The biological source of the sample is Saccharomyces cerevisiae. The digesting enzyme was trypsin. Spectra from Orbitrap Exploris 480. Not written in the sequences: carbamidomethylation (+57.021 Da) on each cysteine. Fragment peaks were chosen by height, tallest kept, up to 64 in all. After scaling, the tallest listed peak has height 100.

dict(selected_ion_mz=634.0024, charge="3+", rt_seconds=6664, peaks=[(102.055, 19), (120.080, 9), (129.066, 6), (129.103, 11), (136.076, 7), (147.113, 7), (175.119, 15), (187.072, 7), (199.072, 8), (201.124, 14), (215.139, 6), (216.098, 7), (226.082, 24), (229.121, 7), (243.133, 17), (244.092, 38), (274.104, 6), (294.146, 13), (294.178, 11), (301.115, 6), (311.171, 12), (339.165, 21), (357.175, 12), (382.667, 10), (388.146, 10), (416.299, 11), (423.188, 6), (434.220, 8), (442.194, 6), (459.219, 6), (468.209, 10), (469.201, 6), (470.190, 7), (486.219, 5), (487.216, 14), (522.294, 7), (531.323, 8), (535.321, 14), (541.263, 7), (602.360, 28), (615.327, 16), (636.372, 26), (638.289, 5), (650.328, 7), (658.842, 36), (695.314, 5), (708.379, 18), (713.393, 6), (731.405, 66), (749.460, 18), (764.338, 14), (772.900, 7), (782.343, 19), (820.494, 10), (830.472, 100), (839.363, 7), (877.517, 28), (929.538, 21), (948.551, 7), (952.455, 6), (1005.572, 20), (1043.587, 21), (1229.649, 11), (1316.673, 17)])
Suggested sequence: GK[Formyl]HDTAGSIGAGALTGALFK
Confidence: 45%
Not ruled out: [Formyl]-GKHDTAGSIGAGALTGALFK [35%]
Too few site-determining ions to place the modification firmly.
Measured neutral mass: 1898.985 Da
Matched peaks for the leading candidate:
- y1, 147.113
- y2, 294.178
- y5, 535.321
- y6, 636.372
- y7, 749.460
- y8, 820.494
- y9, 877.517
- y10, 948.551
- y11, 1005.572
- b6, 638.289
- b7, 695.314
- b8, 782.343
- b10, 952.455
- y1-H2O, 129.103
- b8-H2O, 764.338
- b8-H2O 2+, 382.667
- b10-NH3 2+, 468.209
- internal AGS, 216.098
- Imm-F, 120.080